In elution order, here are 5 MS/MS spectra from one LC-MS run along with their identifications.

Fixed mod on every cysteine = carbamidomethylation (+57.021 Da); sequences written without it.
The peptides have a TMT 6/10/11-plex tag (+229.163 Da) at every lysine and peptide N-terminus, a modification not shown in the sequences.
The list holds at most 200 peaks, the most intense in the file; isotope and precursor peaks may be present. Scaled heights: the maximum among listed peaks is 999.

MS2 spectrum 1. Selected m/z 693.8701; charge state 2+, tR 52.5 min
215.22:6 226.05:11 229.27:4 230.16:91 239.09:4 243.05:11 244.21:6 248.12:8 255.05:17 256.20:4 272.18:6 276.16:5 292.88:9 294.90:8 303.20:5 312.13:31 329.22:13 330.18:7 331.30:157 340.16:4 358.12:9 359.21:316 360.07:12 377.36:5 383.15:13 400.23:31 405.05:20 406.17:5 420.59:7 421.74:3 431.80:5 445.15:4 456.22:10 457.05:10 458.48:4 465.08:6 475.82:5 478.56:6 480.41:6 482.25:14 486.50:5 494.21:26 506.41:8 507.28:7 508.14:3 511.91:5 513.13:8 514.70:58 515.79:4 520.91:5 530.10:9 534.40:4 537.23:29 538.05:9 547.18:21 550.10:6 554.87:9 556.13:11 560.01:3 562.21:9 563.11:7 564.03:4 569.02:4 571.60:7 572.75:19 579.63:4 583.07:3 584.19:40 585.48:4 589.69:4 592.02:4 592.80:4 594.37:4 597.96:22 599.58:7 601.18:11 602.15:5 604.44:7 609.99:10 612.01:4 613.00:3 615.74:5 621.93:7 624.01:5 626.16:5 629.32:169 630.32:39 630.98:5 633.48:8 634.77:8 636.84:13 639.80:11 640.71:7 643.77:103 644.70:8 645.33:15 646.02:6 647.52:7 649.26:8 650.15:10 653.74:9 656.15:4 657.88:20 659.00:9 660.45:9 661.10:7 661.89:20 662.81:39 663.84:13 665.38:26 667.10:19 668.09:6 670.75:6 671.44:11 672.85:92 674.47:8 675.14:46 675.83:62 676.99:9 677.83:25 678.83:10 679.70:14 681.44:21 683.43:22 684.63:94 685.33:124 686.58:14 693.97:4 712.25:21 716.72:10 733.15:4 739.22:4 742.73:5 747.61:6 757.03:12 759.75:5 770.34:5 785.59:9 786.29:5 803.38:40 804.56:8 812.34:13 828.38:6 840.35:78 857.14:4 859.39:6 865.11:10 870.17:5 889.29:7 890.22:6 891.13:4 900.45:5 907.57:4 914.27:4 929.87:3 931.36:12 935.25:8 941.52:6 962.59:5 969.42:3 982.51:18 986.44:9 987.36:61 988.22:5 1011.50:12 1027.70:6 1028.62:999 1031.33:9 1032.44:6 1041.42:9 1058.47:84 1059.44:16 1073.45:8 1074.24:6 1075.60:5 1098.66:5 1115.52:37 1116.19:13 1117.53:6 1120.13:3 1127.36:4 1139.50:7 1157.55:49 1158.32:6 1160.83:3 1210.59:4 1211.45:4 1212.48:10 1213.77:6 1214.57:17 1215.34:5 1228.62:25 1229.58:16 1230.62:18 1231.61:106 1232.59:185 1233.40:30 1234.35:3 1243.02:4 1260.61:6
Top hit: EPQQQFAGPR
Confidence: firm, 99%
Molecular formula: C58[13C]4H96N17[15N]O18
Calculated mass: 1385.7255 Da
Organism: Paratrimastix pyriformis
Fragment ions: 312.13 y3-NH3; 331.30 a1; 359.21 b1; 360.07 b1 M+1; 400.23 y4; 514.70 y9²⁺; 547.18 y5; 584.19 b3; 684.63 precursor-H2O²⁺; 712.25 b4; 803.38 y7; 804.56 y7 M+1; 840.35 b5; 987.36 b6; 988.22 b6 M+1; 1028.62 y9; 1058.47 b7; 1059.44 b7 M+1; 1115.52 b8

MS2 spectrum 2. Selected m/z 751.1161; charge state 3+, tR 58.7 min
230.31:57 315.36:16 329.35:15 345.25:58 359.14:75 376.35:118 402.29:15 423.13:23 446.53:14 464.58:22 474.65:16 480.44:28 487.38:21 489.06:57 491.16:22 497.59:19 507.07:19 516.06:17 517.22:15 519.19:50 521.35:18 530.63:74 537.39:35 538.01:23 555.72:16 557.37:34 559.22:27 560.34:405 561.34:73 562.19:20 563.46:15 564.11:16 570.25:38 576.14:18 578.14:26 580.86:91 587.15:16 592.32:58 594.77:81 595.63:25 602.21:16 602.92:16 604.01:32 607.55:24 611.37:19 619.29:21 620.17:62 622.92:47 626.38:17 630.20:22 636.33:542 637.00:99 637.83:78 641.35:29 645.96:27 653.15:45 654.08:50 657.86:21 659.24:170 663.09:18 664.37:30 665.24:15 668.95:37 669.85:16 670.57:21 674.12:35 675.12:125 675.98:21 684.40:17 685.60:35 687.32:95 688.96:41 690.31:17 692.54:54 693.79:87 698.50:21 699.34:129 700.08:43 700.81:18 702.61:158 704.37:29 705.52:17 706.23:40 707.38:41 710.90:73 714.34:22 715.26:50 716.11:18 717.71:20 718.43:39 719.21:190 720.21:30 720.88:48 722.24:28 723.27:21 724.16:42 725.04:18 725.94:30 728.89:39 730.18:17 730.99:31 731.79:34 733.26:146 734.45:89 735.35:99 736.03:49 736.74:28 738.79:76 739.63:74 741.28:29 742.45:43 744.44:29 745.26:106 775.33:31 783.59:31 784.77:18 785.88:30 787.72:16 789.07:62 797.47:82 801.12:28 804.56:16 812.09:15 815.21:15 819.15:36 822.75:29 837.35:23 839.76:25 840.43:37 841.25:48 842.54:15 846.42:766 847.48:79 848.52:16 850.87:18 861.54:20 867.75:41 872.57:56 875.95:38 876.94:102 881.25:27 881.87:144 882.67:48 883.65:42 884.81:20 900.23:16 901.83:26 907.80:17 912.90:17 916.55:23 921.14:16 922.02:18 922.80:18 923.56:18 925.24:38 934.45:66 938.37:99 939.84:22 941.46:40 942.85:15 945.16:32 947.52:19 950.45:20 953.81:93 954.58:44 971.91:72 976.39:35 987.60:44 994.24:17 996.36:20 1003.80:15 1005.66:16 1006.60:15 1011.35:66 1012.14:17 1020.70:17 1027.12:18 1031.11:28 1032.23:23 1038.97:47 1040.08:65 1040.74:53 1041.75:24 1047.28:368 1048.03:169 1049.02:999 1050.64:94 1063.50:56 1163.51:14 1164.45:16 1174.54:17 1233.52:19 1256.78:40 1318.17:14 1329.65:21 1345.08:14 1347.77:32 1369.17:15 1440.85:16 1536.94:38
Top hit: DKKEESTAN[Deamidated]ALK
Confidence: firm, 99%
Molecular formula: C87[13C]16H175N19[15N]4O31
Calculated mass: 2250.3243 Da
Organism: Paratrimastix pyriformis
Fragment ions: 345.25 b1; 376.35 y1; 560.34 y3; 561.34 y3 M+1; 594.77 b4²⁺; 636.33 y11³⁺; 659.24 b5²⁺; 693.79 b6-H2O²⁺; 702.61 b2; 745.26 precursor-H2O³⁺; 846.42 b9²⁺; 881.87 b10²⁺; 934.45 y7; 938.37 b11²⁺; 1063.50 y8

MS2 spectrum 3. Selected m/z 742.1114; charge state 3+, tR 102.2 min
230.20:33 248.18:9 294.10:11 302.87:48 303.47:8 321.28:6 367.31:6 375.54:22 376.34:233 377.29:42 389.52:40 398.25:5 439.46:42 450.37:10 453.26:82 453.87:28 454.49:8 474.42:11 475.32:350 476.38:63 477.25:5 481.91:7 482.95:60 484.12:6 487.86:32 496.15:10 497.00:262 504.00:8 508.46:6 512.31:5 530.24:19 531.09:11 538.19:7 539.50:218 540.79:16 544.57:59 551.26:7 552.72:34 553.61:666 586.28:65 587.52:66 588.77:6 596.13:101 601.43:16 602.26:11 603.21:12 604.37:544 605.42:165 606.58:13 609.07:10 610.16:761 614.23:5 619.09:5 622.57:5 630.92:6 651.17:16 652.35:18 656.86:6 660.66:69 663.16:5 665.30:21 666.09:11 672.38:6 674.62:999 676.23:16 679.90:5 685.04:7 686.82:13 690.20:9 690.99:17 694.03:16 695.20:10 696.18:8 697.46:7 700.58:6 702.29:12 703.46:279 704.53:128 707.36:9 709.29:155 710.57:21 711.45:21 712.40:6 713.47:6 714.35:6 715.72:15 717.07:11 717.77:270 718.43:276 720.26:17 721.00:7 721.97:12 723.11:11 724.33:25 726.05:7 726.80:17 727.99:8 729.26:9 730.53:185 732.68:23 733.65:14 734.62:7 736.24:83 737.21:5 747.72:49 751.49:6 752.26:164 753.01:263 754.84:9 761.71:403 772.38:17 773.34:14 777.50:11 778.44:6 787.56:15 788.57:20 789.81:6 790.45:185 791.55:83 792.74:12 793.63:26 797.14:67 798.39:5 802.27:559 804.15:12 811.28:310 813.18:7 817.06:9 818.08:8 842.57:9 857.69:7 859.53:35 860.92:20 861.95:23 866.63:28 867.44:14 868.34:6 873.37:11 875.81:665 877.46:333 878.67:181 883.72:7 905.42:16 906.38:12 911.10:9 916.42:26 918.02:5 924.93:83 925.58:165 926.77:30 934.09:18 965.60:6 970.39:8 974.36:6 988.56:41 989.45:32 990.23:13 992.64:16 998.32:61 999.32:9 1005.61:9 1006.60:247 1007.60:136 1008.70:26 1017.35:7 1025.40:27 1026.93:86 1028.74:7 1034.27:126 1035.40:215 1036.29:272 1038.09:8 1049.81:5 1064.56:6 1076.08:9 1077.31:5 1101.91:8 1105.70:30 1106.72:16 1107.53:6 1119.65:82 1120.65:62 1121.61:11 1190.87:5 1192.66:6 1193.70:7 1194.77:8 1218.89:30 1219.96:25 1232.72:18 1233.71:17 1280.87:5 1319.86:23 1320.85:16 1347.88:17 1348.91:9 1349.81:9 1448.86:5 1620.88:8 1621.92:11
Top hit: KW[Trp->Kynurenin]QSLIESSVEVK
Confidence: good, 90%
Molecular formula: C92[13C]12H173N20[15N]3O29
Calculated mass: 2223.3083 Da
Organism: Paratrimastix pyriformis
Fragment ions: 302.87 y3²⁺; 376.34 y1; 377.29 y1 M+1; 439.46 y6²⁺; 453.26 b3²⁺; 475.32 y2; 476.38 y2 M+1; 497.00 b4²⁺; 553.61 b5²⁺; 586.28 y3-H2O; 587.52 b1; 604.37 y3; 605.42 y3 M+1; 610.16 b6²⁺; 660.66 y10²⁺; 674.62 b7²⁺; 703.46 y4; 704.53 y4 M+1; 709.29 b8-H2O²⁺ or b8-NH3²⁺; 717.77 b8²⁺; 724.33 y11²⁺; 736.24 precursor-H2O³⁺; 761.71 b9²⁺; 790.45 y5; 791.55 y5 M+1; 811.28 b10²⁺; 859.53 y6-H2O; 866.63 b11-H2O²⁺; 875.81 b11²⁺; 877.46 y6; 924.93 b12²⁺; 988.56 y7-H2O; 989.45 y7-H2O M+1; 1006.60 y7; 1007.60 y7 M+1; 1105.70 b5; 1106.72 b5 M+1; 1119.65 y8; 1120.65 y8 M+1; 1319.86 y10; 1320.85 y10 M+1

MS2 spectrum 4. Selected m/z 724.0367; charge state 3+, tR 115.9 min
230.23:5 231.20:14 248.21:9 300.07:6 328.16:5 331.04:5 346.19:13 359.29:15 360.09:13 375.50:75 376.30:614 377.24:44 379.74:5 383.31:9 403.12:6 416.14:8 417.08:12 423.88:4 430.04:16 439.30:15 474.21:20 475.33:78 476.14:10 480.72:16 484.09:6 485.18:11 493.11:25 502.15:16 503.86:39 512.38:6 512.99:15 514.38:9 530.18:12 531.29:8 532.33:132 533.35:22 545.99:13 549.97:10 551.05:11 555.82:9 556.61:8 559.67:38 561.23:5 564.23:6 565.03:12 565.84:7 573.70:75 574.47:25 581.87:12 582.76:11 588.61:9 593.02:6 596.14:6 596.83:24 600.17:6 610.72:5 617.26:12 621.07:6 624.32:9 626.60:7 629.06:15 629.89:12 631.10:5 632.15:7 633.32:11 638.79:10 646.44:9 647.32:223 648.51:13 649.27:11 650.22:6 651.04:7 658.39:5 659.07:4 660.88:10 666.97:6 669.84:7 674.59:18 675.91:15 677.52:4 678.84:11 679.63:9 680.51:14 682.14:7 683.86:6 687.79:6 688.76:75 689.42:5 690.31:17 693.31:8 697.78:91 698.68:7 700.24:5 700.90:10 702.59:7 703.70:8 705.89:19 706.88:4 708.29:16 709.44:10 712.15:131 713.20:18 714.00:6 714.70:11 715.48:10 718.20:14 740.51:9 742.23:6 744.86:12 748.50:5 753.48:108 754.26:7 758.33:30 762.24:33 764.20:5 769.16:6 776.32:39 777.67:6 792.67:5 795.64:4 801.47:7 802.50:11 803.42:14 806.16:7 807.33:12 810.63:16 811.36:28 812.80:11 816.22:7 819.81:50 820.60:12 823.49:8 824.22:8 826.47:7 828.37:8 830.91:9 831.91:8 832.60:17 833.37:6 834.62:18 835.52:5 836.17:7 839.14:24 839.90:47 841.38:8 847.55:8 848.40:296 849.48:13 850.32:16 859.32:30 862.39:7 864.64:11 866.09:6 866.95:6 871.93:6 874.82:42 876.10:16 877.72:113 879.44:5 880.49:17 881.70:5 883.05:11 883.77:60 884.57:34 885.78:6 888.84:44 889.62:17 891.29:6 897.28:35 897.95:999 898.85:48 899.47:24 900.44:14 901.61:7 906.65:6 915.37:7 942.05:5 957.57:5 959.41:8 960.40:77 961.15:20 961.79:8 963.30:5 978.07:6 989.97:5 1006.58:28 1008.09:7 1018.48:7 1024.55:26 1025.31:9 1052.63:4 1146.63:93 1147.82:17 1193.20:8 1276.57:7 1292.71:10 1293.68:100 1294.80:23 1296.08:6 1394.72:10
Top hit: WNSTNQWFTEN[Deamidated]GVK
Confidence: firm, 99%
Molecular formula: C93[13C]8H146N22[15N]2O29
Calculated mass: 2169.0897 Da
Organism: Paratrimastix pyriformis
Fragment ions: 376.30 y1; 377.24 y1 M+1; 475.33 y2; 476.14 y2 M+1; 503.86 y7-H2O²⁺; 532.33 y3; 533.35 y3 M+1; 573.70 b7²⁺; 596.83 y8-H2O²⁺; 647.32 y4 or b8²⁺; 697.78 b9²⁺; 753.48 b10-H2O²⁺; 758.33 y5-H2O; 776.32 y5; 819.81 b11²⁺; 848.40 b12²⁺; 877.72 y13²⁺ or y6; 897.95 b13²⁺; 960.40 b6; 1006.58 y7-H2O; 1024.55 y7; 1146.63 b7; 1147.82 b7 M+1; 1293.68 b8; 1294.80 b8 M+1

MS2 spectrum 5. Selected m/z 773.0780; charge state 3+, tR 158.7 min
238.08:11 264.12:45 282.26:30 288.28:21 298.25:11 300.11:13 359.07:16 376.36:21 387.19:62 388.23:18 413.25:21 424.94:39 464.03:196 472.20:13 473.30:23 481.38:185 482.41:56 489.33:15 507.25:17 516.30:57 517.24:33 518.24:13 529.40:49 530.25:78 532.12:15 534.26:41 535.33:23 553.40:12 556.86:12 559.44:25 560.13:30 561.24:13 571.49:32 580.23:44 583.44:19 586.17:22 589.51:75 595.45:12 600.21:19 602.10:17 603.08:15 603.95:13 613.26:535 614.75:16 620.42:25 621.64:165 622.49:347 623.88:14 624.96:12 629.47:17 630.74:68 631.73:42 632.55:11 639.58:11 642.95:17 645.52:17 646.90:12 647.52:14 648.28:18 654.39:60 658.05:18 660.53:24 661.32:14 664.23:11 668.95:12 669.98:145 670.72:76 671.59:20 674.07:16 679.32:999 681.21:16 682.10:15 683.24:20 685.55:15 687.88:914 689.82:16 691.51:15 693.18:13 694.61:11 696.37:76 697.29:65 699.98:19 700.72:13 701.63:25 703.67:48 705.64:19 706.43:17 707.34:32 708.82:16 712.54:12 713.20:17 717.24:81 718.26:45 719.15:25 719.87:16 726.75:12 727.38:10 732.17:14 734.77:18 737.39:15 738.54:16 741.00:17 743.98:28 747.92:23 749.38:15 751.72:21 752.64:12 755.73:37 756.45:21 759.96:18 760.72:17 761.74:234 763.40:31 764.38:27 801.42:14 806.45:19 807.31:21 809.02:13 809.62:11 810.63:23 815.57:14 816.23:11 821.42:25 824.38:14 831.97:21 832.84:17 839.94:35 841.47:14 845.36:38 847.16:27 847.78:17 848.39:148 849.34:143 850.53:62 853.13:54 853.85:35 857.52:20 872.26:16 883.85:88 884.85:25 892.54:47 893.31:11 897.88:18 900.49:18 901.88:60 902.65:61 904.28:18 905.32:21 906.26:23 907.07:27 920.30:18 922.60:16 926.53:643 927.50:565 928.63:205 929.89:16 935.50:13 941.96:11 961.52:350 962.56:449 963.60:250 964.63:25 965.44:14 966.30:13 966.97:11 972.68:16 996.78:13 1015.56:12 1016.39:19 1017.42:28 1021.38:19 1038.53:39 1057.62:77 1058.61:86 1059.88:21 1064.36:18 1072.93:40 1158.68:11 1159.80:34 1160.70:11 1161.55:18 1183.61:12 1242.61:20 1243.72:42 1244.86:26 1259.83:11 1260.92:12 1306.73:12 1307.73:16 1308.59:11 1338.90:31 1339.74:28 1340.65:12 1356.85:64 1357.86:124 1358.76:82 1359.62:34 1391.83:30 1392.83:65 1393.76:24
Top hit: AMGIDMLPTTMPEAIEVLR
Confidence: firm, 99%
Molecular formula: C98[13C]4H174N23[15N]O30S3
Calculated mass: 2316.2094 Da
Organism: Paratrimastix pyriformis
Fragment ions: 288.28 y2; 387.19 y3; 388.23 y3 M+1; 464.03 y8²⁺; 481.38 b7²⁺; 516.30 y4; 529.40 y9²⁺; 669.98 y12-H2O²⁺; 679.32 y12²⁺; 696.37 b11²⁺; 717.24 b5; 718.26 b5 M+1; 848.39 b6; 926.53 y8; 961.52 b7; 1057.62 y9; 1058.61 b8; 1356.85 y12; 1391.83 b11

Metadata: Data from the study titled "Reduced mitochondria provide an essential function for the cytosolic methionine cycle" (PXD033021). The specimen is from Paratrimastix pyriformis. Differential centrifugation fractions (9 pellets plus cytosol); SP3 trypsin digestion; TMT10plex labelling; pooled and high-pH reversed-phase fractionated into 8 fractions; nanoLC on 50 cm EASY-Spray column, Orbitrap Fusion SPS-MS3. Conditions of this sample: material: cells; tmt channels: differential centrifugation subcellular fractions (LOPIT). Proteolysis was carried out with trypsin. These are CID spectra acquired on Orbitrap Fusion. The fragment scans are low resolution (about ±0.5 m/z).